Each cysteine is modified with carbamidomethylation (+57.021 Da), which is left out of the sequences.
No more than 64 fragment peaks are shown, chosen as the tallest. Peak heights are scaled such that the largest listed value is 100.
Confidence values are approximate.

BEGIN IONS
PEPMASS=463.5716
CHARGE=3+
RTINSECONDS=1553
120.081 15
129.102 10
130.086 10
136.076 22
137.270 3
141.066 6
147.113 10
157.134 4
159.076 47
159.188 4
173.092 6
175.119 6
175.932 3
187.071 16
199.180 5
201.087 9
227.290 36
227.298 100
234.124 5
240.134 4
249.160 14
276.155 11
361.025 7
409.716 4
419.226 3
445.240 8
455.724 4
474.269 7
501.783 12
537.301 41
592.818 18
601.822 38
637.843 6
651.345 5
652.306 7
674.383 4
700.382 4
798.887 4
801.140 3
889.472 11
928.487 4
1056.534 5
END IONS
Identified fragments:
mz,ion
147.113,y1
276.155,y2
674.383,y5
889.472,y7
445.240,y7(2+)
501.783,y8(2+)
537.301,y9(2+)
601.822,y10(2+)
187.071,b2
129.102,y1-H2O
130.086,y1-NH3
592.818,y10-H2O(2+)
159.076,a2
173.092,int(AE-CO)
201.087,int(AE)
Plausible peptides: {"DAEALSQRLEEK": "high, 99%"}
PTMs: none
Mass error: -1.0 ppm
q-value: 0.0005
Protein match: Myosin-10 (MYH10, P35580)

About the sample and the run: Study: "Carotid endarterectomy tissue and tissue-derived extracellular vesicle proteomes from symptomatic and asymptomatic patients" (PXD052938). Sample source (organism): Homo sapiens. Protease for the digest: trypsin. MS2 spectra: HCD, acquired on Orbitrap Exploris 480.